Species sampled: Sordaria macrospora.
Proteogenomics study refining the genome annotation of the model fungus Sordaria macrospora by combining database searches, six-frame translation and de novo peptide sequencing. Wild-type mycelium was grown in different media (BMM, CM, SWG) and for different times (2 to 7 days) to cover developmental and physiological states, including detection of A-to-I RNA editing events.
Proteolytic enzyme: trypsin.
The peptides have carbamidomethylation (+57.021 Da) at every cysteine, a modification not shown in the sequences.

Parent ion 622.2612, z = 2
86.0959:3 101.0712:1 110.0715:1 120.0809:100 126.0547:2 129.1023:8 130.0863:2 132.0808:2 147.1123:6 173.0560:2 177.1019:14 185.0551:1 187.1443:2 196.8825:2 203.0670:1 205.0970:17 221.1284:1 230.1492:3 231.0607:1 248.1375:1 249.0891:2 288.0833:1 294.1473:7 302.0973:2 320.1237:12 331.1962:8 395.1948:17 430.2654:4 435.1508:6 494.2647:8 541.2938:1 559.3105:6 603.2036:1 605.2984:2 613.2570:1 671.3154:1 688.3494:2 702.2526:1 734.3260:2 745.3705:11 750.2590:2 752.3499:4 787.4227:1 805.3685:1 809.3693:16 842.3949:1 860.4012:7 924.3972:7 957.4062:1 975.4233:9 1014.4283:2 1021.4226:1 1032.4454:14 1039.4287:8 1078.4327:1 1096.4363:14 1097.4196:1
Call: FGDDGEEVTM(ox)K (99%)
Mods: oxidation on M10 | Formula: C51H78N12O22S | Matched intensity: 92% | Cleavages seen: 9 of 10 | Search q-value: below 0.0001 | From protein: DNA-directed RNA polymerases I and III subunit RPAC2 (SMACR_08854, A0A8S8ZVK2) | Protein positions: 7-17 | Protein's organism: Sordaria macrospora | Measured neutral mass: 1242.508 Da | Stretches of unproven order: none
Fragment ions:
* 120.0809 = immonium F
* 129.1023 = y1-H2O+
* 130.0863 = y1-NH3+
* 147.1123 = y1+
* 173.0560 = int(GD)
* 177.1019 = a2+
* 203.0670 = int(DD-CO)
* 205.0970 = b2+
* 230.1492 = y2-CH4SO+
* 231.0607 = int(DD)
* 249.0891 = int(TM(ox))
* 288.0833 = int(GDD)
* 294.1473 = y2+
* 302.0973 = int(DGE)
* 320.1237 = b3+
* 331.1962 = y3-CH4SO+
* 395.1948 = y3+
* 430.2654 = y4-CH4SO+
* 435.1508 = b4+
* 494.2647 = y4+
* 559.3105 = y5-CH4SO+
* 603.2036 = b6-H2O+
* 605.2984 = y5-H2O+
* 613.2570 = parent-H2O++
* 688.3494 = y6-CH4SO+
* 745.3705 = y7-CH4SO+
* 750.2590 = b7+
* 752.3499 = y6+
* 809.3693 = y7+
* 860.4012 = y8-CH4SO+
* 924.3972 = y8+
* 975.4233 = y9-CH4SO+
* 1021.4226 = y9-H2O+
* 1032.4454 = y10-CH4SO+
* 1039.4287 = y9+
* 1078.4327 = y10-H2O+
* 1096.4363 = y10+
* 1097.4196 = b10+